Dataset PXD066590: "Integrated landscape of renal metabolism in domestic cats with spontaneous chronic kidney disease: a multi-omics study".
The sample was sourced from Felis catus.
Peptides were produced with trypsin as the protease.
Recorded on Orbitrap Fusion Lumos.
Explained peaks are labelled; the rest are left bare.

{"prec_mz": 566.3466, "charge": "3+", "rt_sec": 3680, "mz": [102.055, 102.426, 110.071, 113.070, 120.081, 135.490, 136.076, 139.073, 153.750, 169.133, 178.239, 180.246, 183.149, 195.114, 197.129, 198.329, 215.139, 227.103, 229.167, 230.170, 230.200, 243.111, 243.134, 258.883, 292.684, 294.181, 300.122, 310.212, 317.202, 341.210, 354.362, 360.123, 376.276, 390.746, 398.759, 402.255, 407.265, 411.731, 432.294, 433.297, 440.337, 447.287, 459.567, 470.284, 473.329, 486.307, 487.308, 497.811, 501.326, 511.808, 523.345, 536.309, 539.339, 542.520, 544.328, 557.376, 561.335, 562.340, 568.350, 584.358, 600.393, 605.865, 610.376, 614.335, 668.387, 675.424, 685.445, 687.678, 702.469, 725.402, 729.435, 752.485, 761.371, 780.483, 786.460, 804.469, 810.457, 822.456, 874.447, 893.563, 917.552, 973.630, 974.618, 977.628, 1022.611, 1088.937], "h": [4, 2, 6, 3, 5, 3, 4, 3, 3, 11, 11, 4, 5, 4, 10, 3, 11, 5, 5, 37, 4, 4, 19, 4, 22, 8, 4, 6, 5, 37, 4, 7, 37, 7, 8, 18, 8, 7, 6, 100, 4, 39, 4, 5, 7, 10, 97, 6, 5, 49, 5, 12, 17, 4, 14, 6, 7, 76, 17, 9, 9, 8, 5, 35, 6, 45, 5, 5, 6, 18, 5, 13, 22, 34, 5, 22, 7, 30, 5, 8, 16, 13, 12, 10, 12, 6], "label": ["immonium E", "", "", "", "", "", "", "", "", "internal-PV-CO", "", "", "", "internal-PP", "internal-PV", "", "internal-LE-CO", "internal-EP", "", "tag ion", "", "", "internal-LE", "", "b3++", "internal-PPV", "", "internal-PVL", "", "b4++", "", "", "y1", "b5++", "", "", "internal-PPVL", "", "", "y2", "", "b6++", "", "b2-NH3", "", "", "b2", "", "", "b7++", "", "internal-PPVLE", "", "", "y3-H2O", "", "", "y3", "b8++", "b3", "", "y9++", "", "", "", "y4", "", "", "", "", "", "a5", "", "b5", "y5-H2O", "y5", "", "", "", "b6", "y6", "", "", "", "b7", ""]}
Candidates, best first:
1) [TMT6plex]-KEPPVLELEGK[TMT6plex] | 0.50
2) K[TMT6plex]EPPVLELEGK[TMT6plex] | 0.50
The doubt is over which residue is modified.
Protein: Adenylyl cyclase-associated protein (CAP1, A0ABI8AJ08) | Location: 321-331 | Species: Felis catus